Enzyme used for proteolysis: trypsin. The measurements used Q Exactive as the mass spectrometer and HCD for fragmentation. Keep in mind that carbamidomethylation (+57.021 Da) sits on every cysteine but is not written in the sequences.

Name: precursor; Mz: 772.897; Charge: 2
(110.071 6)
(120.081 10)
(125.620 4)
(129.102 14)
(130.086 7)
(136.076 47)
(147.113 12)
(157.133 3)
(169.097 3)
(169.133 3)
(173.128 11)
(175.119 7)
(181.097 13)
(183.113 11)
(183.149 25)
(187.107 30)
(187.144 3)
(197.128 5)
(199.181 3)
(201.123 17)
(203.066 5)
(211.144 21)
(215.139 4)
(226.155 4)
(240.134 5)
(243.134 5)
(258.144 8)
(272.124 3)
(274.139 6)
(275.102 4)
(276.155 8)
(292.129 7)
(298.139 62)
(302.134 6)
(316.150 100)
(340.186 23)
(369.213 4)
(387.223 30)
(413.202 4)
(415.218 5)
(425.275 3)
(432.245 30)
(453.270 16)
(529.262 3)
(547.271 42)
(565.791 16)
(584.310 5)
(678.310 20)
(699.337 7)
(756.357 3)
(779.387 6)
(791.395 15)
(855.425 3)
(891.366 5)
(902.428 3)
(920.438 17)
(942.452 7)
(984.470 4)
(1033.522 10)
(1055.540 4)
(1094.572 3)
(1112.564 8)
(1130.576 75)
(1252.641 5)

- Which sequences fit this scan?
    LSDVPLELMN[Deamidated]GVEK | secure

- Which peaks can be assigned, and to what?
  147.113 is y1 | 276.155 is y2 | 432.245 is y4 | 547.271 is y5 | 678.310 is y6 | 791.395 is y7 | 920.438 is y8 | 1033.522 is y9 | 1130.576 is y10 | 565.791 is y10 2+ | 201.123 is b2 | 316.150 is b3 | 415.218 is b4 | 129.102 is y1-H2O | 130.086 is y1-NH3 | 258.144 is y2-H2O | 529.262 is y5-H2O | 902.428 is y8-H2O | 1112.564 is y10-H2O | 183.113 is b2-H2O | 298.139 is b3-H2O | 173.128 is a2 | 387.223 is a4 | 169.133 is internal VP-CO | 183.149 is internal PL-CO | 197.128 is internal VP | 203.066 is internal SD | 211.144 is internal PL | 215.139 is internal LE-CO | 243.134 is internal LE | 272.124 is internal N[Deamidated]GV | 302.134 is internal SDV | 340.186 is internal PLE | 453.270 is internal PLEL | 584.310 is internal PLELM | 699.337 is internal PLELMN[Deamidated]

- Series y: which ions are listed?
  y1, y2, y4, y5, y6, y7, y8, y9 and y10.

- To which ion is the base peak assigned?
  m/z: 316.150 | Ion: b3 | Description: the first 3 residues (LSD), charge 1+

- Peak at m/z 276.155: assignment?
  The peak at m/z 276.155 comes from y2, that is, the last 2 residues (EK), charge 1+.

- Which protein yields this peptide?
  Phospho-2-dehydro-3-deoxyheptonate aldolase (Cthe_1795, A3DGD7, Acetivibrio thermocellus), residues 48 to 61.